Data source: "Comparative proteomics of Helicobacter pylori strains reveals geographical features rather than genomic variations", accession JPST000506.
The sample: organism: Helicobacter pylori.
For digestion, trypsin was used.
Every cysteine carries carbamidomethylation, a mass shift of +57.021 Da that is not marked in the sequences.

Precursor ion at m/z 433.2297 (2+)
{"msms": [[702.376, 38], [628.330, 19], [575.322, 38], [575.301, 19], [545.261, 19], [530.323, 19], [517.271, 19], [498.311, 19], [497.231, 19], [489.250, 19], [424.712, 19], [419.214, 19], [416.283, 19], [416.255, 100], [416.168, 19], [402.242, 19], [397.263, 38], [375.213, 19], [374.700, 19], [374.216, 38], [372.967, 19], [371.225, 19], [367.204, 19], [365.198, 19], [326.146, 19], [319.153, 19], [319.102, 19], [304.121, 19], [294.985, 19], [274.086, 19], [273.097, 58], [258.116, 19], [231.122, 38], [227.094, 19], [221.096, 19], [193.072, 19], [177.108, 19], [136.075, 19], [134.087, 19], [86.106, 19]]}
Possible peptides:
  YGDNLRK | 99%
Formula: C37H60N12O12; Calculated monoisotopic mass: 864.4454 Da; Mass error: -0.6 ppm; Explained intensity: 16%; Bond coverage: 4 of 6; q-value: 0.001; Measured neutral mass: 864.445 Da; Residues the ladder does not order: L5-K7
Explained peaks:
immonium Y: 136.075
b2: 221.096
y3: 416.283
parent-17^2: 424.712
y4: 530.323
y5-17: 628.330
y6: 702.376